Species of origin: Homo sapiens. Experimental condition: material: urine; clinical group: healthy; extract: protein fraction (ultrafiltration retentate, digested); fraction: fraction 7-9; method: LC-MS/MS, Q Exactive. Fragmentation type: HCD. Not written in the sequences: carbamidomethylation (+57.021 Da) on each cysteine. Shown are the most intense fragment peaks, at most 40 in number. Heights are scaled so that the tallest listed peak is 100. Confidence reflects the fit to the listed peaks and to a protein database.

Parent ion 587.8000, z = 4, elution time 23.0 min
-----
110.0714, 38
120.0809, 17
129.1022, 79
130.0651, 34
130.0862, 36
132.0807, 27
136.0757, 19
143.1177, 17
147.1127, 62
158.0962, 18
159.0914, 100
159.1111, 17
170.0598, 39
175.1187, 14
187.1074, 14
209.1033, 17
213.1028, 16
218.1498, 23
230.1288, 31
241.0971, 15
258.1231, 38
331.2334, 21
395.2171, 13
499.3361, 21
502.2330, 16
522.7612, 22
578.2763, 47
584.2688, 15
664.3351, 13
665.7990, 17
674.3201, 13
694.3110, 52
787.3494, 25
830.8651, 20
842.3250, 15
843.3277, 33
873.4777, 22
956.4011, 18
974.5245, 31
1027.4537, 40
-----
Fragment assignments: 175.1187 (y1+); 499.3361 (y4+); 873.4777 (y8+); 974.5245 (y9+); 664.3351 (y18+++); 258.1231 (b2+); 230.1288 (a2+); 110.0714 (imm. H); 159.0914 (imm. W)
Rank 1: WAVSEVQHHDAITGTESPKVR picked at isotope +1 (0.90)
Modified residues: none | Monoisotopic mass: 2346.1717 Da | Bond coverage: 6 of 20 | Organism: Homo sapiens | Observed mass: 2347.171 Da (M+1 peak)